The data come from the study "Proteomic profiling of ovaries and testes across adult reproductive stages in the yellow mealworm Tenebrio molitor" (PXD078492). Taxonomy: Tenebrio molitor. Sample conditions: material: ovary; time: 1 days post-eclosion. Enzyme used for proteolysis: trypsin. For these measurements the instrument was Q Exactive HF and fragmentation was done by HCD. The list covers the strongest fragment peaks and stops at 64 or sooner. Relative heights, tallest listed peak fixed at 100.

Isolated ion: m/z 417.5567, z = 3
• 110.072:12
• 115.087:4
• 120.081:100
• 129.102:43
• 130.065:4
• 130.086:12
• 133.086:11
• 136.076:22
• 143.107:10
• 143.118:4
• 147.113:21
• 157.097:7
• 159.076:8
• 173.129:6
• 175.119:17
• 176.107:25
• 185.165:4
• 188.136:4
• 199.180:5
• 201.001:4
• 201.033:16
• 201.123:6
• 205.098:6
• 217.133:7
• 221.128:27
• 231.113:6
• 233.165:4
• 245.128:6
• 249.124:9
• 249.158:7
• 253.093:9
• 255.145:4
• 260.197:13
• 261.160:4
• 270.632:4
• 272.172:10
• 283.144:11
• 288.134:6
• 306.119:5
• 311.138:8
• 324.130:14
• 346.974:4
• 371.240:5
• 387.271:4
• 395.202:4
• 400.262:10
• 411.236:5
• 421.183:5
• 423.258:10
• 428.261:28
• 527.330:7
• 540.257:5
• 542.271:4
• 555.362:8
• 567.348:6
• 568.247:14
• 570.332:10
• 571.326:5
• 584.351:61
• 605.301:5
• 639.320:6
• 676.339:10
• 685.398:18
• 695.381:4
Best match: ADHPFIFYIK
Probability: 80%
Also possible: ADHPFIFYLK [15%]
Interpreted peaks under the best match: 110.072 [imm(H)] | 120.081 [imm(F)] | 129.102 [y_1-H2O+] | 130.086 [y_1-NH3+] | 136.076 [imm(Y)] | 147.113 [y_1+] | 159.076 [a_2+] | 260.197 [y_2+] | 306.119 [b_3-H2O+] | 324.130 [b_3+] | 421.183 [b_4+] | 423.258 [y_3+] | 540.257 [a_5+] | 568.247 [b_5+] | 570.332 [y_4+]